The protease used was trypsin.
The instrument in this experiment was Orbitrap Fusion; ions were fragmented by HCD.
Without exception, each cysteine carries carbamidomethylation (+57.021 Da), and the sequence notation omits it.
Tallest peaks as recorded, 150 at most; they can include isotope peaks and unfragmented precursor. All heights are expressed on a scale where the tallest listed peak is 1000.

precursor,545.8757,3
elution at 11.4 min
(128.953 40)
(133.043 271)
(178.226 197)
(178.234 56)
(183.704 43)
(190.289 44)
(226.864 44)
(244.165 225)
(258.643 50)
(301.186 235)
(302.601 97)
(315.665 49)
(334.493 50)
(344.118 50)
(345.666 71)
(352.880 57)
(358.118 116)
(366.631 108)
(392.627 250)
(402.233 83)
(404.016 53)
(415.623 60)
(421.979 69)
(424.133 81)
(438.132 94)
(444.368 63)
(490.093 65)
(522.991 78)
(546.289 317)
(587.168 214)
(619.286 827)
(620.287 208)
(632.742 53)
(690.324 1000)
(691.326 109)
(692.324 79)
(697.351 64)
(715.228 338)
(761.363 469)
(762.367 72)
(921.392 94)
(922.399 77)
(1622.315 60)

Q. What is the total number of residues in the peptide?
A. Its length is 14 residues.

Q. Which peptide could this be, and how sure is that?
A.
1. CCHEQCAAGCTGPK	99%

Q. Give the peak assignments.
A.
m/z 133.043: a1
m/z 244.165: y2
m/z 301.186: y3
m/z 345.666: y7²⁺
m/z 358.118: b5²⁺
m/z 402.233: y4
m/z 438.132: b6²⁺
m/z 587.168: b4
m/z 619.286: y6
m/z 620.287: y6 13C
m/z 690.324: y7
m/z 691.326: y7 13C
m/z 692.324: y7 13C2
m/z 715.228: b5
m/z 761.363: y8
m/z 762.367: y8 13C
m/z 921.392: y9
m/z 922.399: y9 13C

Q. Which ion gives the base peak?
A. The ion y7 gives the peak at m/z 690.324; it corresponds to the last 7 residues (AGCTGPK), charge 1+.